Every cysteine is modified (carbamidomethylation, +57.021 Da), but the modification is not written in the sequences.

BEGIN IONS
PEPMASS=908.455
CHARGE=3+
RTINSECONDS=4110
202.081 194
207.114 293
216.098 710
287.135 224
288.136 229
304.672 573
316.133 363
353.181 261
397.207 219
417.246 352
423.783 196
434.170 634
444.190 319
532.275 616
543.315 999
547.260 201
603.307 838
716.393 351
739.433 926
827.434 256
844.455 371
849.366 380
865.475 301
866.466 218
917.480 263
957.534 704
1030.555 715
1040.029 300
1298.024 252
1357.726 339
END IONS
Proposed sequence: NTAM(+15.99)LVCSTPQFPHGVIDPVPEVAK, probability 0.90
PTMs: oxidation on M4; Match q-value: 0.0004; Protein: Sphingosine-1-phosphate lyase 1 (SGPL1, O95470); Location: 279-303; Taxon: Homo sapiens; Precursor neutral mass: 2722.343 Da; Order not fixed by the main ion series: N1-T2, V6-T9, P10-D18, P19-V20, P21-K25
Marked peaks:
b2 216.10
b3 287.14
PEVA internal 397.21
b4 434.17
y5 543.32
b5 547.26
y7 739.43
y16²⁺ 865.48

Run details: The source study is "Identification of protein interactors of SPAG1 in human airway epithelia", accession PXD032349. This sample is of Homo sapiens origin. Enzyme: trypsin. Acquisition: HCD on Q Exactive HF.